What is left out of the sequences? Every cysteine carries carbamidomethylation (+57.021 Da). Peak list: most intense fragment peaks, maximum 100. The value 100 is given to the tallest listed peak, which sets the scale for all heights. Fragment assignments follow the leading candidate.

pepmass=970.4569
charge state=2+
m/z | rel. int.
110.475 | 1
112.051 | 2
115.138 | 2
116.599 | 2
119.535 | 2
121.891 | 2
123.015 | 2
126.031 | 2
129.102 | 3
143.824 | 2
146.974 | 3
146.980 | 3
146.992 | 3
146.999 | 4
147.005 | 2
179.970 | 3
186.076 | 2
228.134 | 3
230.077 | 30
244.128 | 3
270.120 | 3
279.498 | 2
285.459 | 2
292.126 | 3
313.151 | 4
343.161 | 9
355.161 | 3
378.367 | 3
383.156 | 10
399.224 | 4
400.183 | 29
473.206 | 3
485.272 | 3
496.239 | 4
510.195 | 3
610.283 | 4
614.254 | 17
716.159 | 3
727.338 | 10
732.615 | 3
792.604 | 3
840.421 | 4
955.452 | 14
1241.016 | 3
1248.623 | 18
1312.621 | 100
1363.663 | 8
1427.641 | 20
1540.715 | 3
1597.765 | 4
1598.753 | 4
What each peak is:
- 270.120: y2
- 614.254: y5
- 727.338: y6
- 840.421: y7
- 955.452: y8
- 1312.621: y11
- 1427.641: y12
- 1597.765: y14
- 230.077: b2
- 343.161: b3
- 400.183: b4
- 510.195: y4-NH3
- 383.156: b4-NH3
- 496.239: b5-NH3
- 610.283: b6-H2O
- 228.134: int. NL
- 399.224: int. LGID
- 473.206: int. IDP[+15.9949]M
- 1598.753: y14 M+1
Possible peptides:
* DNLGIDP[+15.9949]MLDLLSQENH, 0.50
* DNLGIDPM[+15.9949]LDLLSQENH, 0.45
Organism: Exaiptasia diaphana | Observed mass: 1938.899 Da

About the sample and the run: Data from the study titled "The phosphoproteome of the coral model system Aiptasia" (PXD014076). Sample species: Exaiptasia diaphana. Urea lysis, FASP trypsin/Lys-C digestion, high pH reversed-phase fractionation, TiO2 phosphopeptide enrichment, nanoLC on C18 with Q Exactive HF (DDA) or Orbitrap Fusion Lumos (DIA). Experimental condition: material: whole anemones; extract: TiO2 phosphopeptide enrichment after high pH fractionation. Enzyme used for proteolysis: trypsin. These are deconvoluted peaks, so an ion of higher charge, the precursor included, can appear at its 1+ m/z.